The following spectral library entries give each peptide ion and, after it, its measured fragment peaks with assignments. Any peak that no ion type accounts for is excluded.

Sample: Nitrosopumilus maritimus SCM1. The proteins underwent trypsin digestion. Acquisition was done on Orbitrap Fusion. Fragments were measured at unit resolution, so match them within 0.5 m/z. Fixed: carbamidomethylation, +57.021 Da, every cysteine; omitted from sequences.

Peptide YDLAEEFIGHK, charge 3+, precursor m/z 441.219
(120.12 507) "F immonium";
(129.11 194) "y1-H2O";
(136.12 999) "Y immonium";
(147.08 178) "y1";
(171.16 115) "y3++";
(201.12 611) "y5+++";
(251.10 176) "a2";
(279.12 175) "b2";
(284.18 98) "y2";
(341.21 294) "y3";
(392.18 83) "b3";
(421.23 80) "y7-H2O++";
(437.25 54) "y4-NH3";
(454.33 202) "y4";
(455.34 61) "y4 13C";
(465.71 102) "y8++";
(601.36 146) "y5";
(712.39 65) "y6-H2O";
(730.37 127) "y6";
(731.49 63) "y6 13C";
(841.44 83) "y7-H2O";
(859.47 209) "y7";
(860.48 106) "y7 13C";
(930.50 216) "y8";
(931.55 107) "y8 13C"
Certainty: 99%